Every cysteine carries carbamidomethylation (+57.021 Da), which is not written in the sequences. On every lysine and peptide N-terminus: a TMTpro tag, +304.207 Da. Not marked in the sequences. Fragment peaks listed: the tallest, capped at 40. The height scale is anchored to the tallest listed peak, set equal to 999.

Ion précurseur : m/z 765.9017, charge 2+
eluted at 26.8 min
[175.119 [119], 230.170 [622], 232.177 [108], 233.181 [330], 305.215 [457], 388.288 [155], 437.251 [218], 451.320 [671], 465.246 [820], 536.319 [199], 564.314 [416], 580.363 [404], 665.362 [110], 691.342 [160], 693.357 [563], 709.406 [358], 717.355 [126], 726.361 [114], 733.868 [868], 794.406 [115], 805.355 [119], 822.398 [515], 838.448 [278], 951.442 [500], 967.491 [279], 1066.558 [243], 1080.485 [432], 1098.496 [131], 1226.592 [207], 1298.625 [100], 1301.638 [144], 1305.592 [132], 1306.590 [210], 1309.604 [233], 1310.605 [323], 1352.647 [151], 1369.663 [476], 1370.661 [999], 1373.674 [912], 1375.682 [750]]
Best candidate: MQEEEEK (near certain)
Elemental formula: C52[13C]14H109N11[15N]4O23S
Calculated monoisotopic mass: 1529.7893 Da
Mass error: -0.3 ppm
Explained intensity: 38%
Bond coverage: 5 of 6
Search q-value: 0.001
Protein: Golgin subfamily A member 6-like protein 7 (GOLGA6L7, A0A1B0GV03)
Neutral mass: 1529.789 Da
Stretches of unproven order: M1-Q2
Labelled peaks: {"305.215": "cleaved tag", "451.320": "y1", "536.319": "a2", "564.314": "b2", "580.363": "y2", "665.362": "a3", "693.357": "b3", "709.406": "y3", "794.406": "a4", "822.398": "b4", "838.448": "y4", "951.442": "b5", "967.491": "y5", "1080.485": "b6"}

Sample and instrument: The sample: organism: Homo sapiens; influenza A virus; strain: A549; material: cells; fraction: F13. Protein digestion was performed with trypsin. Note that fragmentation was by HCD.